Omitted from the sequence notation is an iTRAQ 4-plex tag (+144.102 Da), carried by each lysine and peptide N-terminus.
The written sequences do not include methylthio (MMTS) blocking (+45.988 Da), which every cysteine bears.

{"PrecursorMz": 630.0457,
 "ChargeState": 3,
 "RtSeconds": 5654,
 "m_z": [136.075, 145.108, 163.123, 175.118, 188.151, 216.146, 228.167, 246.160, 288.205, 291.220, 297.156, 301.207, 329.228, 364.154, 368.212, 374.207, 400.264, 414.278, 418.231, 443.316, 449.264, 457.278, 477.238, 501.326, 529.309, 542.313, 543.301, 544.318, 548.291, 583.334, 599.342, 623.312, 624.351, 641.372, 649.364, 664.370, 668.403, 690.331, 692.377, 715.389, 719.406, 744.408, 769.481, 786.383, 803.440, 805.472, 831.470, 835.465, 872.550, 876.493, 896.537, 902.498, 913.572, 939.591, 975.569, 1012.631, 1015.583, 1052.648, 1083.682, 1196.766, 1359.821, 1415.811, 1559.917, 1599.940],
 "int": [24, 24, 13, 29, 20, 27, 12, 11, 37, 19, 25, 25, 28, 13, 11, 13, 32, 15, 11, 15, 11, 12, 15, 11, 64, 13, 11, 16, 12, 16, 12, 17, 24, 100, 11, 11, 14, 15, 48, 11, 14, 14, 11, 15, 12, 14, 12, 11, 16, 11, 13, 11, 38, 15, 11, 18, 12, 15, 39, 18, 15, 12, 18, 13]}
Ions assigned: 175.12 is y1, 246.16 is y2, 544.32 is y5, 641.37 is y6, 913.57 is y7, 1012.63 is y8, 1083.68 is y9, 1196.77 is y10, 1359.82 is y11, 1559.92 is y13, 216.15 is b1, 329.23 is b2, 400.26 is b3, 529.31 is b4, 692.38 is b5, 805.47 is b6, 876.49 is b7, 975.57 is b8, 624.35 is y6-NH3, 896.54 is y7-NH3, 188.15 is a1, 297.16 is int PAQ, 136.08 is immonium Y, 145.11 is tag ion
Shortlist:
#1 AIAEYLAVKPAQVAR	firm, 99%
Formula: C81[13C]6H146N22[15N]2O22
Theoretical neutral mass: 1887.1186 Da
Explained intensity: 54%
Cleavages seen: 12 of 14
Measured neutral mass: 1887.115 Da

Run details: Organism of origin: Acidithiobacillus ferrooxidans ATCC 53993. Sample details: strain: ATCC 53993; material: cells; itraq mix: control (114), adapted to 100 mM CdSO4 (115), 60 min shock in 75 mM CdSO4 (116). The enzyme used for digestion was trypsin. For these measurements the instrument was TripleTOF 5600.